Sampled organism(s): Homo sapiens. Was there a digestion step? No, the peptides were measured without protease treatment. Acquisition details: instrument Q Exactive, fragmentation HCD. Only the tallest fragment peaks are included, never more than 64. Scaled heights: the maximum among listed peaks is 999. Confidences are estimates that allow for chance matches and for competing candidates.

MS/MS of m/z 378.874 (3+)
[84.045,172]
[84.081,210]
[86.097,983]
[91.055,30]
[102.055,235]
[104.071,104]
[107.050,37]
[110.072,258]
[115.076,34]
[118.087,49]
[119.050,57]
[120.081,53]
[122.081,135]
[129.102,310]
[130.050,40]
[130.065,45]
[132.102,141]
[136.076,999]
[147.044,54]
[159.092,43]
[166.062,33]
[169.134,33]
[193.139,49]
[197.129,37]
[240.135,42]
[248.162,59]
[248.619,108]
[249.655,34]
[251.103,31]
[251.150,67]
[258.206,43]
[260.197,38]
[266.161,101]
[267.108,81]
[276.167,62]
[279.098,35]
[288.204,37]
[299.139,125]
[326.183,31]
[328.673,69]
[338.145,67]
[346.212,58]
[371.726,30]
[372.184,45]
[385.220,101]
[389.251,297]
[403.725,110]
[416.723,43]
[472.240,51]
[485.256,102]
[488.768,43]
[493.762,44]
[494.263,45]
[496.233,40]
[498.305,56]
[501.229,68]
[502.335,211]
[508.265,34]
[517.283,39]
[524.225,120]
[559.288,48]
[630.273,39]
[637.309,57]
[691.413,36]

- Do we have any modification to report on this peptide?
  Modifications to report: none.

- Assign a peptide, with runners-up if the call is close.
  HEAWLIHKT
Confidence in the match: 99%

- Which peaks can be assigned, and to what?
  84.045 [imm. E-H2O] | 84.081 [imm. K-NH3] | 86.097 [imm. L/I] | 102.055 [y1-H2O] | 110.072 [imm. H] | 159.092 [imm. W] | 248.162 [y2] | 249.655 [y4²⁺] | 267.108 [b2] | 338.145 [b3] | 385.220 [y3] | 496.233 [a4] | 498.305 [y4] | 524.225 [b4] | 637.309 [b5]

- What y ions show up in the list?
  y2, y3 and y4.

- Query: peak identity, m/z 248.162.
  That's y2 at m/z 248.162, in other words the last 2 residues (KT), charge 1+.

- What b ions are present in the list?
  b2, b3, b4 and b5.

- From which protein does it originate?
  Deoxyguanosine kinase, mitochondrial (DGUOK, Q16854), residues 226 to 234.